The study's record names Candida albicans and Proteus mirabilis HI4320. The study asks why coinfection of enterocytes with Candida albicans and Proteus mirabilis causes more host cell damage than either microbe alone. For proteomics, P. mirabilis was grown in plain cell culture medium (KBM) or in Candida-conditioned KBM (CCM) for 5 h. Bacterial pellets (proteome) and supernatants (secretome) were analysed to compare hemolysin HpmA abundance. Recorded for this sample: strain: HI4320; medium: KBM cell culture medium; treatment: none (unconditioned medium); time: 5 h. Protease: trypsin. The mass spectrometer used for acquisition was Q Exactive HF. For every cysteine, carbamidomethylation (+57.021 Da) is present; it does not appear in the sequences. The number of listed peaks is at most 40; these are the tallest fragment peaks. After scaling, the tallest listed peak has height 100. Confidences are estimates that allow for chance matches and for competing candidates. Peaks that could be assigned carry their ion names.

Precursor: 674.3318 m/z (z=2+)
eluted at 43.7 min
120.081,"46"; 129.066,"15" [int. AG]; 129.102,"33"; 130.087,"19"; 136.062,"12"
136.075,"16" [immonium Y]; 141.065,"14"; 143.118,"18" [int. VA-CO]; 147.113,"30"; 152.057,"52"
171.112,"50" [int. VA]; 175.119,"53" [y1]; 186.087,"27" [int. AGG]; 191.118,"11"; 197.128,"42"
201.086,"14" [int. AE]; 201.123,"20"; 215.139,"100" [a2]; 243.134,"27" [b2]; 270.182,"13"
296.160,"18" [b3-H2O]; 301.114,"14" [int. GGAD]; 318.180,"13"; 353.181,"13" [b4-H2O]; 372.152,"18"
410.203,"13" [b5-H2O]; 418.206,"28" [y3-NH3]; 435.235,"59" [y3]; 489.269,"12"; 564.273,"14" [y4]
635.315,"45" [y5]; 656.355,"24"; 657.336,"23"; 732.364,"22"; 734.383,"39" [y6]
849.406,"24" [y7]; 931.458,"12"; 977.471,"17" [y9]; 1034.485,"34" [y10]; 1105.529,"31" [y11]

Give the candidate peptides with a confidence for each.
ELAGGADVAEPYR, probability 0.99